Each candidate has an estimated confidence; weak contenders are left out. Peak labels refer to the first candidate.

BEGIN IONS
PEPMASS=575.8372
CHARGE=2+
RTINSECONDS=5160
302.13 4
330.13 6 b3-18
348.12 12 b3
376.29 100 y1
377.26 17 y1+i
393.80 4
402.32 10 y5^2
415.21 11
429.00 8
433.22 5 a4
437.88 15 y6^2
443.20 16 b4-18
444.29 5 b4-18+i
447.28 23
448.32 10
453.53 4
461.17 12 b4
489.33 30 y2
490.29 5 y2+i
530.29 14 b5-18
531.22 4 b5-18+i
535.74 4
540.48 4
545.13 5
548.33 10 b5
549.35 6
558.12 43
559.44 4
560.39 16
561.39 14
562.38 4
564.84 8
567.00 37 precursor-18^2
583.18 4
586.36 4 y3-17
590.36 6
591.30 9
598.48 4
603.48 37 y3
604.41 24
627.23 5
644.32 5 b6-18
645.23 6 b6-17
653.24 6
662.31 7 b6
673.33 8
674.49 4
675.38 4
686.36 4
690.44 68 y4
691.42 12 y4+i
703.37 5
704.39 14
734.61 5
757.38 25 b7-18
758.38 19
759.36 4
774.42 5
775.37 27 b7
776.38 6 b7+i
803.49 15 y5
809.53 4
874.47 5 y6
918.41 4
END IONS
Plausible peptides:
* EFALSNLK[+229.1629]	very high, 99%
Modified residues: a TMT 6/10/11-plex tag on K8 | Organism: Homo sapiens | Order not shown by the fragments: E1-F2

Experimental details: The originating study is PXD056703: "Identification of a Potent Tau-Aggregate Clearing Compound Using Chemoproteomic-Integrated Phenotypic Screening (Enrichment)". This sample is of Homo sapiens origin. Chemoproteomic target identification for a tau-aggregate clearing compound: SH-SY5Y cells were treated with photoaffinity/alkyne probe compounds with or without excess competitor compound, and probe-labelled proteins were enriched and quantified by TMT multiplexing. The study aims to find the protein targets (e.g. ER thioredoxin-domain proteins) that mediate tau aggregate clearance. Conditions of this sample: strain: SH-SY5Y; material: cell lysate; extract: streptavidin enrichment of probe-labelled proteins. Protease for the digest: trypsin. Acquisition details: instrument Orbitrap Fusion Lumos, fragmentation CID. Fragment m/z values are accurate only to about 0.5.